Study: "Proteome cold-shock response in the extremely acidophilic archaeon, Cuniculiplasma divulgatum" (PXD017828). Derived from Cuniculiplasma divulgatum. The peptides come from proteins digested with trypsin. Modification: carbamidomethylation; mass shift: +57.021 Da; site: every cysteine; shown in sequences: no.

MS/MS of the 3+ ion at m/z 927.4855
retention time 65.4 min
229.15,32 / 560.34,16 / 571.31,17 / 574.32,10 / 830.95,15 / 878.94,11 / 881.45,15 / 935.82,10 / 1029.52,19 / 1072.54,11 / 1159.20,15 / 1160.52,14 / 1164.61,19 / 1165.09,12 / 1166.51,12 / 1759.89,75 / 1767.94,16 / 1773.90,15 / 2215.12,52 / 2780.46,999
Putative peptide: EPILIATTQGGVEIESIPHDQLYTR
Match confidence: 60%
Runners-up: none close
Observed mass: 2779.435 Da
Annotation: 878.94 [y15²⁺], 1029.52 [y8], 1072.54 [y19²⁺], 1164.61 [y21²⁺], 2215.12 [y20], 2780.46 [precursor]